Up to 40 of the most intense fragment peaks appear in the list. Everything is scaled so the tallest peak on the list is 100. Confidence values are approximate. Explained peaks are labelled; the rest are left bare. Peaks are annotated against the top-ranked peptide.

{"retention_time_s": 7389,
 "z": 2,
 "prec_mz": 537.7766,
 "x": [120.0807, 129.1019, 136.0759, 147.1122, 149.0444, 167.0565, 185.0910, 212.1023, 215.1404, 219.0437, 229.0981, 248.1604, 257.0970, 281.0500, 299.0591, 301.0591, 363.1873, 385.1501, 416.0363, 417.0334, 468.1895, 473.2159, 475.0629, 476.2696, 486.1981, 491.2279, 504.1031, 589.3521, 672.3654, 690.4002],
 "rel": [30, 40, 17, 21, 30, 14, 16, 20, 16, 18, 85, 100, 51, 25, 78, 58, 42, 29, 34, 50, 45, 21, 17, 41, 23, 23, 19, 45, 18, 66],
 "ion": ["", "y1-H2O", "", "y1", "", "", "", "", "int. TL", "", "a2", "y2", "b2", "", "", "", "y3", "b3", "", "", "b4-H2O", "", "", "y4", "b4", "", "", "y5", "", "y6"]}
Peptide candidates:
1. C(pyrocam)LQTLLDTK (medium)
Observed mass: 1073.539 Da

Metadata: Source species: Cricetulus griseus. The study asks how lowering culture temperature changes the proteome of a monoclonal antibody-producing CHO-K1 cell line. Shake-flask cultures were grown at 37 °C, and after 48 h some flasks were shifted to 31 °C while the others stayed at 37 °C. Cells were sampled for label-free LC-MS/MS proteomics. Recorded for this sample: strain: CHO-K1 (monoclonal antibody producing); material: cells; medium: SFM-II; treatment: temperature shift to 31 °C. The protease here was trypsin. Run on Orbitrap Eclipse, fragmented with HCD.